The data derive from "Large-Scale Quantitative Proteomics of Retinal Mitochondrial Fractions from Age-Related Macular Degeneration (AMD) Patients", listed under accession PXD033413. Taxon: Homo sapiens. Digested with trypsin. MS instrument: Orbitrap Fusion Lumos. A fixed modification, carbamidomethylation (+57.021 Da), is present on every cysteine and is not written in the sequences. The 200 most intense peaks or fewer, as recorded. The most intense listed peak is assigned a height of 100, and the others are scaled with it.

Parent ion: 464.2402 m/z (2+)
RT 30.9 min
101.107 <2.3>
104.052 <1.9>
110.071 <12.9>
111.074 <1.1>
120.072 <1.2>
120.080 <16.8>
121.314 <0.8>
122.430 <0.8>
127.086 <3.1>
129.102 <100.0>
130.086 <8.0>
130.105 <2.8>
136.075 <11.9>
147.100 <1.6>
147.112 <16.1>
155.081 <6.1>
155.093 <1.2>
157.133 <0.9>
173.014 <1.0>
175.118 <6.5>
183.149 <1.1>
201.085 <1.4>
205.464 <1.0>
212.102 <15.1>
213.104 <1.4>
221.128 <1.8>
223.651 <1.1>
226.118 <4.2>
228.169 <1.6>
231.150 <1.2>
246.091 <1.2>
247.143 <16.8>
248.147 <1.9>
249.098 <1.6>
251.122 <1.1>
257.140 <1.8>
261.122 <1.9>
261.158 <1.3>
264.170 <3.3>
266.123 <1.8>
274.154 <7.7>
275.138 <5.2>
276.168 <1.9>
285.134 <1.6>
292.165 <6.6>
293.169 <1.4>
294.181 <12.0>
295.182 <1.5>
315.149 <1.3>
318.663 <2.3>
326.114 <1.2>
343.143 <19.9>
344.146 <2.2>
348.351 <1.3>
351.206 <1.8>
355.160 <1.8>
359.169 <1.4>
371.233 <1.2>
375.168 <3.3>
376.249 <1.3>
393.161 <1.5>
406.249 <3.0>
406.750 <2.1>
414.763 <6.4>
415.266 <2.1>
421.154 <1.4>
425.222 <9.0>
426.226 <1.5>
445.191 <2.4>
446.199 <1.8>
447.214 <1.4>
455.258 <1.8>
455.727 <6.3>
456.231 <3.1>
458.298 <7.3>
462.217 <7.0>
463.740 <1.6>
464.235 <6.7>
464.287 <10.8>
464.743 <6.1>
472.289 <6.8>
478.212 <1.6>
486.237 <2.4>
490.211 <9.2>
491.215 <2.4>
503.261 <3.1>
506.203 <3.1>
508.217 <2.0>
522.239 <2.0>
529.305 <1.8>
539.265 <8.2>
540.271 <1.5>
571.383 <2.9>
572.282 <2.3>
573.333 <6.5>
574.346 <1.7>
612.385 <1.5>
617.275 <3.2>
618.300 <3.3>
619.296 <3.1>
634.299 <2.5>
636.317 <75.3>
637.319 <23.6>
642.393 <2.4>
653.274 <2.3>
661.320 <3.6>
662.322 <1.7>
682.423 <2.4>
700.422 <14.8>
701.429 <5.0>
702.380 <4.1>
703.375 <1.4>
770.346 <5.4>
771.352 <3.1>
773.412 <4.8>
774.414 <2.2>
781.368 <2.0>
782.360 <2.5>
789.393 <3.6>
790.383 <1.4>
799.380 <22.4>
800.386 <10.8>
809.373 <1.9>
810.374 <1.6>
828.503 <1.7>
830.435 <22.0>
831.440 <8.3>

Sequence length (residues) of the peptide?
Peptide length = 7 residues.

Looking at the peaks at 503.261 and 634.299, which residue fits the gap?
The two peaks differ by 131.038; this matches methionine (M), residue mass 131.040.

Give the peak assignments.
147.112  y1 +K
294.181  y2 +F
425.222  y3 +M
539.265  y4 +N
636.317  y5 +P
318.663  y5++
799.380  y6 +Y
292.165  b2 +KY
503.261  b4 +PN
634.299  b5 +M
781.368  b6 +F
129.102  y1-H2O
130.086  y1-NH3
276.168  y2-H2O
522.239  y4-NH3
619.296  y5-NH3
782.360  y6-NH3
274.154  b2-H2O
275.138  b2-NH3
486.237  b4-NH3
617.275  b5-NH3
101.107  a1
264.170  a2
455.727  p-NH3++
343.143  int(PNM)
375.168  int(YPN)
393.161  int(NMF)
490.211  int(PNMF)
506.203  int(YPNM)
104.052  imm. M
120.080  imm. F
136.075  imm. Y
130.105  y1-H2O isotope
293.169  b2 isotope
295.182  y2 isotope
344.146  int(PNM) isotope
426.226  y3 isotope
456.231  p-NH3++ isotope
491.215  int(PNMF) isotope
540.271  y4 isotope
637.319  y5 isotope
800.386  y6 isotope

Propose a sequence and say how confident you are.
{"KYPNMFK": "firm"}

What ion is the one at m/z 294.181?
Ion y2 is the peak at m/z 294.181: the last 2 residues (FK), charge 1+.

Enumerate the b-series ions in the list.
b2, b4, b5 and b6.

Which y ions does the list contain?
y1, y2, y3, y4, y5 and y6.

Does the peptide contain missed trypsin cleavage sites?
1, on the C-terminal side of K1.